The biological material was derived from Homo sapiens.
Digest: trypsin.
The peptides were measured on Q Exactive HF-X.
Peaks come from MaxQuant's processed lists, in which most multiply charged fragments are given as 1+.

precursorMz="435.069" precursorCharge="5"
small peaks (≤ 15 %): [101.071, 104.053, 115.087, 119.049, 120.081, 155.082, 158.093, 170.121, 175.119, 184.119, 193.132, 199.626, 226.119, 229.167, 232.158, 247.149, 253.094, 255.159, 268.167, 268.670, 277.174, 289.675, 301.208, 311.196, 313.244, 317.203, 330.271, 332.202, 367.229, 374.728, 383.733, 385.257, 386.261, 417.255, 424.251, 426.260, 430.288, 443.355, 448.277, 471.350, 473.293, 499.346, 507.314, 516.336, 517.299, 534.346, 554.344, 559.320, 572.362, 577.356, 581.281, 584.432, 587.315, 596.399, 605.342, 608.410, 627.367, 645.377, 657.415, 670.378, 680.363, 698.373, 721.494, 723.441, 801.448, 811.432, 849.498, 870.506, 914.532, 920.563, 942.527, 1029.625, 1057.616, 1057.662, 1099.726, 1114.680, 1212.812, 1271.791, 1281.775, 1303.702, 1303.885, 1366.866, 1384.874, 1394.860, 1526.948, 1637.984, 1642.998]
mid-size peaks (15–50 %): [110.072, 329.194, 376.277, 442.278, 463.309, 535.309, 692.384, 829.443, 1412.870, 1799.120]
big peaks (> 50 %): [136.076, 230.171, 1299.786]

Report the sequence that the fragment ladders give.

The precursor m/z of 435.069 at charge 5+ translates to a neutral mass of 2170.309 Da.

y series, read from the C-terminus, beginning at water plus a proton (19.018):
y1 376.277: +357.259 = K(+229.16)
y2 463.309: +87.032 = S
y3 534.346: +71.037 = A
From the last y ion up to MH+: 1636.97 = unidentified residues

Starting from a proton (1.007), the b series reads from the N-terminus:
b1 317.203: +316.196 = S with the terminal +229.16
b2 430.288: +113.085 = L/I
b3 577.356: +147.068 = F
b4 692.384: +115.028 = D
b5 829.443: +137.059 = H
b6 942.527: +113.084 = L/I
b7 1299.786: +357.259 = K(+229.16)
b8 1412.870: +113.084 = L/I
b10 1637.984: +225.114 = a gap (could be P + Q, in either order)
Delta mass, final b ion to full peptide (MH+ minus water): 515.32 = unidentified residues

Sequence with mass gaps: [TMT6plex]-SLFDHLK[TMT6plex]L(225.114 Da)ASK[TMT6plex]. Each L may be isoleucine.

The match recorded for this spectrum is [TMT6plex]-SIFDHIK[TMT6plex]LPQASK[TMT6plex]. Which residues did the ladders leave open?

The gap of 225.114 is PQ, calculated 225.111.
Its calculated mass is 2170.308 Da, and the precursor gives 2170.309.

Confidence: very high, 99%
Peak labels: 376.28 y1, 463.31 y2, 232.16 y2²⁺, 534.35 y3, 317.20 b1, 430.29 b2, 577.36 b3, 692.38 b4, 829.44 b5, 942.53 b6, 1299.79 b7, 1412.87 b8, 1637.98 b10, 516.34 y3-H2O, 645.38 y4-NH3, 811.43 b5-H2O, 1281.78 b7-H2O, 1394.86 b8-H2O, 801.45 a5, 914.53 a6, 1271.79 a7, 1384.87 a8, 226.12 internal PQ, 253.09 internal DH, 443.36 internal IK[TMT6plex]-CO, 471.35 internal IK[TMT6plex], 584.43 internal IK[TMT6plex]L, 608.41 internal HIK[TMT6plex], 721.49 internal HIK[TMT6plex]L, 723.44 internal DHIK[TMT6plex], 101.07 Q immonium, 110.07 H immonium, 120.08 F immonium, 230.17 intact tag